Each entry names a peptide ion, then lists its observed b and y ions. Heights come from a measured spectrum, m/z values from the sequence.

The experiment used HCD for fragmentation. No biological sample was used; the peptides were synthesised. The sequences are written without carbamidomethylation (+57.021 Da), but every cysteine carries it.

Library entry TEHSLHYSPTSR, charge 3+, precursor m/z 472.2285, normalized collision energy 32
175.119 12 y1
230.629 25 y4(2+)
231.098 15 b2
262.151 4 y2
274.145 3 y5(2+)
353.169 29 b6(2+)
363.199 6 y3
368.156 9 b3
424.206 24 y7(2+)
434.701 10 b7(2+)
455.188 7 b4
460.251 100 y4
478.217 9 b8(2+)
480.749 3 y8(2+)
524.265 15 y9(2+)
547.283 78 y5
568.273 10 b5
592.794 36 y10(2+)
657.315 5 y11(2+)
705.331 17 b6
710.347 51 y6
847.406 14 y7
960.490 7 y8
1047.522 5 y9

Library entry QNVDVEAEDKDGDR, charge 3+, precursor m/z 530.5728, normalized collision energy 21
175.119 3 y1
243.109 8 b2
295.648 3 y5(2+)
342.177 3 b3
347.167 3 y3
353.162 6 y6(2+)
417.683 4 y7(2+)
453.202 25 y8(2+)
462.194 3 y4
517.723 80 y9(2+)
567.257 45 y10(2+)
624.771 100 y11(2+)
674.305 34 y12(2+)
705.316 1 y6
731.326 8 y13(2+)

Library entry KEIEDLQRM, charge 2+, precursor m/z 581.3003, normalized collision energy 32
258.145 9 b2
306.159 4 y2
371.229 8 b3
434.218 8 y3
506.775 5 b8(2+)
517.253 3 y8(2+)
547.302 28 y4
615.298 6 b5
662.329 26 y5
791.372 44 y6
904.456 100 y7
1033.498 76 y8

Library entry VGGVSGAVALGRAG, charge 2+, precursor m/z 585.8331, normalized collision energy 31
157.097 9 b2
214.119 40 b3
303.178 2 y3
313.187 15 b4
360.199 25 y4
400.219 5 b5
457.241 2 b6
473.283 18 y5
512.799 2 b12(2+)
528.278 11 b7
536.299 2 y13(2+)
544.320 50 y6
627.346 4 b8
643.389 34 y7
698.383 2 b9
714.426 14 y8
771.447 46 y9
858.479 100 y10
957.548 3 y11
1014.569 6 y12
1071.591 10 y13

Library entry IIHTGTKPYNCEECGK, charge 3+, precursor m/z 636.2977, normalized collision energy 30
147.113 6 y1
204.134 4 y2
227.175 6 b2
364.165 12 y3
364.234 35 b3
465.282 4 b4
493.208 4 y4
578.724 20 y9(2+)
622.250 4 y5
642.771 4 y10(2+)
721.806 35 y12(2+)
772.329 100 y13(2+)
782.281 14 y6
840.859 76 y14(2+)
896.324 14 y7
1059.387 4 y8
1156.440 43 y9

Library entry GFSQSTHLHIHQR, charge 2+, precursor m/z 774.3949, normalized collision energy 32
175.119 28 y1
205.097 20 b2
292.129 9 b3
303.178 23 y2
440.236 64 y3
470.765 12 y7(2+)
507.220 3 b5
521.289 11 y8(2+)
553.320 43 y4
564.805 13 y9(2+)
608.267 1 b6
628.834 8 y10(2+)
672.350 40 y11(2+)
687.339 3 b12(2+)
690.379 100 y5
745.326 18 b7
745.884 6 y12(2+)
803.464 58 y6
858.410 24 b8
940.522 45 y7
995.469 25 b9
1041.570 28 y8
1108.553 14 b10
1128.602 36 y9
1245.612 6 b11
1256.661 9 y10
1343.693 8 y11
1373.671 7 b12

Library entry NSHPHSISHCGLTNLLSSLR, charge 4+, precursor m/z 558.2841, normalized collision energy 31
175.119 8 y1
288.203 3 y2
339.141 8 b3
375.235 11 y3
405.509 2 b11(3+)
443.204 1 b12(3+)
462.267 100 y4
476.886 2 b13(3+)
514.900 4 b14(3+)
575.351 43 y5
579.249 2 b10(2+)
607.760 7 b11(2+)
664.302 8 b12(2+)
688.435 5 y6
714.826 6 b13(2+)
771.847 50 b14(2+)
802.478 2 y7
828.389 15 b15(2+)
997.460 2 b9

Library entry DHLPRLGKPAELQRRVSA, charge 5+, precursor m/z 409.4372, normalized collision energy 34
177.087 7 y2
253.093 72 b2
306.515 2 b8(3+)
310.169 7 b5(2+)
338.866 3 b9(3+)
366.177 16 b3
376.216 33 y10(3+)
395.222 24 b7(2+)
415.254 20 y7(2+)
459.269 7 b8(2+)
479.775 74 y8(2+)
515.294 100 y9(2+)
560.001 24 y15(3+)
563.820 61 y10(2+)
597.695 3 y16(3+)
656.378 4 y12(2+)

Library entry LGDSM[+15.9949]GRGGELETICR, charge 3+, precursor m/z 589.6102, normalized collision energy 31
171.113 15 b2
175.119 7 y1
286.140 8 b3
335.150 8 y2
373.172 1 b4
448.234 8 y3
488.711 6 b10(2+)
545.253 2 b11(2+)
549.281 28 y4
595.801 2 y10(2+)
624.312 18 y11(2+)
660.298 4 b13(2+)
678.324 21 y5
697.829 9 y12(2+)
741.345 31 y13(2+)
790.351 3 b8
791.408 8 y6
796.856 1 b15(2+)
798.859 33 y14(2+)
827.370 100 y15(2+)
847.373 1 b9
920.451 1 y7
976.415 7 b10
1034.494 3 y9
1089.499 1 b11

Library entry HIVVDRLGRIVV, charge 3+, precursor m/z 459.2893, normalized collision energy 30
118.086 6 y1
217.155 2 y2
251.150 19 b2
406.777 17 y7(2+)
513.825 17 y9(2+)
543.361 2 y5
563.359 100 y10(2+)
619.901 74 y11(2+)
656.445 4 y6